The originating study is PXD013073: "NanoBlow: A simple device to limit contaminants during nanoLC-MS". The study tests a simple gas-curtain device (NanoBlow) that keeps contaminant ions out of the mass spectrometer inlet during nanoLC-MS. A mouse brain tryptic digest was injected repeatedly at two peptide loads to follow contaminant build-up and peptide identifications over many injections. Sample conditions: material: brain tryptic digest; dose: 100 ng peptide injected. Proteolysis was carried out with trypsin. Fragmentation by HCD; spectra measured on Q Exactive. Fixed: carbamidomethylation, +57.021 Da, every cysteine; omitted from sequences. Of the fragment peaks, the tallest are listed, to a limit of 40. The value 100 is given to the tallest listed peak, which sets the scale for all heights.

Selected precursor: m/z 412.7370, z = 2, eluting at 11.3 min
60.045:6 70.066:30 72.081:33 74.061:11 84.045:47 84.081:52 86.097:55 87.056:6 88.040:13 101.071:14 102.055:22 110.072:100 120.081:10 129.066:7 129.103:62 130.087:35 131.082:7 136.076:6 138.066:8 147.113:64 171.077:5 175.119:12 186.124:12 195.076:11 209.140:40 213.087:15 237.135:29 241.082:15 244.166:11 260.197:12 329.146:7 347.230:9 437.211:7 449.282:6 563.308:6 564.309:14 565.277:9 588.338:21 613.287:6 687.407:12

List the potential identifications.
* HVAEQLK (almost certain)

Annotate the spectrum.
imm H: 110.07
y1: 147.11
y1-18: 129.10
imm L/I: 86.10
imm K-17: 84.08
imm E-18: 84.05
a2: 209.14
y1-17: 130.09
imm V: 72.08
b2: 237.14
imm E: 102.06
y5: 588.34
imm Q: 101.07
y6: 687.41
y2: 260.20
b5: 565.28
AEQ internal: 329.15
b4: 437.21

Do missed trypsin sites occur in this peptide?
None were missed.

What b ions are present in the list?
b2, b4 and b5.

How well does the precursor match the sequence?
The calculated m/z comes out at 412.7349, for an error of +5.1 ppm.

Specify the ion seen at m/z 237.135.
Identity of m/z 237.135: b2 - the first 2 residues (HV), charge 1+.